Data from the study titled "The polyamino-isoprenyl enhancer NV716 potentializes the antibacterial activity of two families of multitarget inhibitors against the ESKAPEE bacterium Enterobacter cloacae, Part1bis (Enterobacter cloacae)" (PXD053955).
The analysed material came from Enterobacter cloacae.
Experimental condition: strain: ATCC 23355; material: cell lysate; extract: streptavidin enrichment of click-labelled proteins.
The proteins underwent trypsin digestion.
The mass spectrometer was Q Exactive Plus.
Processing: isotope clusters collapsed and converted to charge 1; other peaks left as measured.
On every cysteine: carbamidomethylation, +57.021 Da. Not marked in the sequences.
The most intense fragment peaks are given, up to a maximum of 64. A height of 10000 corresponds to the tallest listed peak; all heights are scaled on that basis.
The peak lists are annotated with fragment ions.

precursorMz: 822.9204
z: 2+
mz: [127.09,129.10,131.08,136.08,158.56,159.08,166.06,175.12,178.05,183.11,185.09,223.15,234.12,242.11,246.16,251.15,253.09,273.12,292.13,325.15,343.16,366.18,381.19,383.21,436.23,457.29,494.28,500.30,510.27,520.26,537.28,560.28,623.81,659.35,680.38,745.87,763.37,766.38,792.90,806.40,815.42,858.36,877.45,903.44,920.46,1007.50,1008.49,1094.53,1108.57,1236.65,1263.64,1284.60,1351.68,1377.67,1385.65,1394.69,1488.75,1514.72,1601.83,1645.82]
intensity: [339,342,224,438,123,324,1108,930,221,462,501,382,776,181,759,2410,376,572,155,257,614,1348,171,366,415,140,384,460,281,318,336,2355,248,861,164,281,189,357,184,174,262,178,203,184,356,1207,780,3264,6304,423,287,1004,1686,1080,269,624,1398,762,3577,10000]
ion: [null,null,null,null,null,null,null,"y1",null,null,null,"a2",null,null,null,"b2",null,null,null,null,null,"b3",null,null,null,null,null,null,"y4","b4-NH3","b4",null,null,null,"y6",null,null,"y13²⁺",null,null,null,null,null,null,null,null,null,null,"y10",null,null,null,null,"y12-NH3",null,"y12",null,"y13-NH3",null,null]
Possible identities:
  IHDK(carb)PTTEAVTSFR - 90%
Modifications: carbamylation on K4 | Theoretical neutral mass: 1643.8267 Da | Precursor mass error: -0.3 ppm | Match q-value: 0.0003 | Measured neutral mass: 1643.826 Da | Residues the ladder does not order: P5-E8, A9-V10, T11-F13